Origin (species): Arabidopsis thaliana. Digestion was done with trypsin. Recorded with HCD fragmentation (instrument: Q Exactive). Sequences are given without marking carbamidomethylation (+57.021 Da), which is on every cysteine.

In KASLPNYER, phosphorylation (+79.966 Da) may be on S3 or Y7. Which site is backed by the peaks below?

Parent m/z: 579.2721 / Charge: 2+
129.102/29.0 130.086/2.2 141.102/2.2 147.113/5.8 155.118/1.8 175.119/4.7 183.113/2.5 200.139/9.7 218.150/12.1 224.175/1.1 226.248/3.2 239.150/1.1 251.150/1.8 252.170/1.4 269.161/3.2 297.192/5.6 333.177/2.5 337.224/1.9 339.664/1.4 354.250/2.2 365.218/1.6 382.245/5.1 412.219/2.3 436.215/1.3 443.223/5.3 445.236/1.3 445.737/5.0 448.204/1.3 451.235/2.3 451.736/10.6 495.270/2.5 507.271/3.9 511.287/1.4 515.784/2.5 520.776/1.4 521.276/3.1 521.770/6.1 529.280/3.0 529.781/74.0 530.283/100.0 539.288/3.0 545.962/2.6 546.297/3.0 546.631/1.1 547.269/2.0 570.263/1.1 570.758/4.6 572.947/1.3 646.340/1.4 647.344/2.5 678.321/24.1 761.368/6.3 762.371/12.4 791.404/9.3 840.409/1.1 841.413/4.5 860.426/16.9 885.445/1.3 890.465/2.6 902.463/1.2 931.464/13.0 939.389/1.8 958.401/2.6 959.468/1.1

The observation of y5++ at 339.664, y5+ at 678.321 and y6+ at 791.404 is consistent with S3 and inconsistent with Y7. The site of modification is S3; the peptide is KAS[+79.9663]LPNYER.

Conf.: 0.99
Assignments:
175.119 y1+
183.113 b2-NH3+
200.139 b2+
269.161 b3-H3PO4+
339.664 y5++
382.245 b4-H3PO4+
443.223 b8-H3PO4++
530.283 parent-H3PO4++
570.263 parent-H2O++
570.758 parent-NH3++
678.321 y5+
791.404 y6+
860.426 y7-H3PO4+
885.445 b8-H3PO4+
931.464 y8-H3PO4+
958.401 y7+